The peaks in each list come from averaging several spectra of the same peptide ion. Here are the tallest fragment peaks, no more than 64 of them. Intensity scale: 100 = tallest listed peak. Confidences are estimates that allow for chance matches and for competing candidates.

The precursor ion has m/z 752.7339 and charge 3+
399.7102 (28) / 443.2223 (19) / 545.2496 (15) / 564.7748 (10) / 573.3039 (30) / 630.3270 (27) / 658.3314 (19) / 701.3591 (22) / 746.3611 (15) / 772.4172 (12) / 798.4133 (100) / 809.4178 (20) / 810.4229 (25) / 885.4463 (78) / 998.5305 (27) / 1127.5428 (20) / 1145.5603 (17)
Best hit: STEGGLLISEGTIISPAGPGFPR [very likely]
Intensity explained: 83% | Order taken from the database: S1-L6, I8-T12, P19-R23
Peak identities: 573.3039 -> y5; 630.3270 -> y6 +G; 701.3591 -> y7 +A; 798.4133 -> y8 +P; 399.7102 -> y8++; 885.4463 -> y9 +S; 443.2223 -> y9++; 998.5305 -> y10 +I; 545.2496 -> b6; 658.3314 -> b7 +L; 1145.5603 -> b12; 1127.5428 -> b12-H2O

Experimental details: The material is from Zea mays. Peptide fragmentation: CID.